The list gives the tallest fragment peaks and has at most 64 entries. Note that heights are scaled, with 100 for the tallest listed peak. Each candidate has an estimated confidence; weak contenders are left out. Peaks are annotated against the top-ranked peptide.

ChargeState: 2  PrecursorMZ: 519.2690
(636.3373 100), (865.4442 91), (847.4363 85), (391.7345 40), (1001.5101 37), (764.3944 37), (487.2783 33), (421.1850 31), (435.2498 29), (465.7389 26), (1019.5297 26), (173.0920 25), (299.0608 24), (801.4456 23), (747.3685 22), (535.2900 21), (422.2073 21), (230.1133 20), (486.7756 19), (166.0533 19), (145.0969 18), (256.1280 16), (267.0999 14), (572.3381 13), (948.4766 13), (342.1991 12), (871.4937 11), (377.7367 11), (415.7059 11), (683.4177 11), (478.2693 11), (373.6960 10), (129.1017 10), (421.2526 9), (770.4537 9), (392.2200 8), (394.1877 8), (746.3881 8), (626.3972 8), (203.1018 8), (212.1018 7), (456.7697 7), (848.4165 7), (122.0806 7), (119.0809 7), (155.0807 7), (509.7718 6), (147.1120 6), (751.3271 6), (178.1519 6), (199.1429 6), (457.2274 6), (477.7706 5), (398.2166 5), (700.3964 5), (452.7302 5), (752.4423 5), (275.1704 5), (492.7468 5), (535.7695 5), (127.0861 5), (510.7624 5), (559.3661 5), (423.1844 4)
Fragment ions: 147.1120 [y1 +K]; 275.1704 [y2 +Q]; 422.2073 [y3 +M[+15.9949]]; 535.2900 [y4 +I]; 636.3373 [y5 +T]; 764.3944 [y6 +Q]; 865.4442 [y7 +T]; 173.0920 [b2 +AT]; 129.1017 [y1-H2O]; 572.3381 [y5-CH4SO]; 700.3964 [y6-CH4SO]; 746.3881 [y6-H2O]; 747.3685 [y6-NH3]; 373.6960 [y6-H2O++]; 801.4456 [y7-CH4SO]; 847.4363 [y7-H2O]; 848.4165 [y7-NH3]; 948.4766 [y8-H2O]; 155.0807 [b2-H2O]; 256.1280 [b3-H2O]; 145.0969 [a2]; 203.1018 [int. TT]; 212.1018 [int. TQ-H2O]; 230.1133 [int. TQ]
Likeliest peptide: ATTQTIM[+15.9949]QK, 0.99
Chemical formula: C42H76N12O16S
Calculated mass: 1036.5223 Da
Matched intensity: 53%
Protein: DNA repair protein XRCC2 (XRCC2, O43543)
Position in protein: 193-201
Taxon: Homo sapiens
Neutral mass: 1036.523 Da

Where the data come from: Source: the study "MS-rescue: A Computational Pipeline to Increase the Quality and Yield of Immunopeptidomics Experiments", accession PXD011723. The sample was sourced from Homo sapiens. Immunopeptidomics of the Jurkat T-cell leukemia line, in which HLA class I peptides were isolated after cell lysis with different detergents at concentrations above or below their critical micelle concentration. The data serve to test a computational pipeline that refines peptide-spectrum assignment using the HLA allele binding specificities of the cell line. Experimental condition: strain: Jurkat; material: cells; health: T-cell acute lymphoblastic leukemia; treatment: lysis with Triton X-100; dose: 0.113% (w/v); detergent concentration: high relative to critical micelle concentration; extract: HLA class I immunoprecipitation (W6/32); fraction: pooled even fractions. No enzymatic digestion preceded the measurement of these peptides. Spectrometer: Orbitrap Fusion Lumos.